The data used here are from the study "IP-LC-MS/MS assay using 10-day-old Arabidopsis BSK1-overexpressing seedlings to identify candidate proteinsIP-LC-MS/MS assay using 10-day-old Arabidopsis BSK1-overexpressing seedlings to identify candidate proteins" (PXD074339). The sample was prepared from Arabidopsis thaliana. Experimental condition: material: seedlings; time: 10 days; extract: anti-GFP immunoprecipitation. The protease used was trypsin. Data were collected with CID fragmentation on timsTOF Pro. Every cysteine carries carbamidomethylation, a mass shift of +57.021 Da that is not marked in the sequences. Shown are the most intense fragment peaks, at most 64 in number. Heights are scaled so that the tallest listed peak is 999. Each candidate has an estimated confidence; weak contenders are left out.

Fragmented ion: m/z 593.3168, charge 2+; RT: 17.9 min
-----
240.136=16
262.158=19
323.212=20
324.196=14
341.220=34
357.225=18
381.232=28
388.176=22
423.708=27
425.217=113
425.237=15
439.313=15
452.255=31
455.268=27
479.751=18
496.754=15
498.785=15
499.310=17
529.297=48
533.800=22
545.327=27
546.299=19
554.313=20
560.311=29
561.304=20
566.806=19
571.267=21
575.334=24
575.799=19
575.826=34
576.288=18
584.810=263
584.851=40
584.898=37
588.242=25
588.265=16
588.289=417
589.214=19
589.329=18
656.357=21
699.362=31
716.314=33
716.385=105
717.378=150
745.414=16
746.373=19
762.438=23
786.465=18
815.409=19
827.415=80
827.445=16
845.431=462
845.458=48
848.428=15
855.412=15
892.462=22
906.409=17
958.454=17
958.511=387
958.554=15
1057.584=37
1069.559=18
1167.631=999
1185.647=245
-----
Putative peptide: QVIEKYYSR
How sure: 0.99
Also possible: none found
Modified residues: none
Molecular formula: C54H84N14O16
Precursor mass error: +0.1 ppm
Explained intensity: 53%
Bonds covered: 7 of 8
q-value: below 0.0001
Stretches of unproven order: S8-R9
Assigned peaks:
-----
240.136=16 none
262.158=19 y2
323.212=20 b3-H2O
324.196=14 b3-NH3
341.220=34 b3
357.225=18 none
381.232=28 none
388.176=22 none
423.708=27 none
425.217=113 y3
425.237=15 none
439.313=15 none
452.255=31 b4-H2O
455.268=27 none
479.751=18 y7²⁺
496.754=15 none
498.785=15 none
499.310=17 none
529.297=48 y8²⁺
533.800=22 none
545.327=27 none
546.299=19 none
554.313=20 none
560.311=29 none
561.304=20 none
566.806=19 none
571.267=21 y4-NH3
575.334=24 none
575.799=19 none
575.826=34 none
576.288=18 none
584.810=263 precursor-NH3²⁺
584.851=40 none
584.898=37 none
588.242=25 none
588.265=16 none
588.289=417 y4
589.214=19 none
589.329=18 none
656.357=21 none
699.362=31 y5-NH3
716.314=33 none
716.385=105 y5
717.378=150 none
745.414=16 none
746.373=19 none
762.438=23 none
786.465=18 none
815.409=19 none
827.415=80 y6-H2O
827.445=16 none
845.431=462 y6
845.458=48 none
848.428=15 none
855.412=15 none
892.462=22 none
906.409=17 none
958.454=17 none
958.511=387 y7
958.554=15 none
1057.584=37 y8
1069.559=18 none
1167.631=999 none
1185.647=245 precursor
-----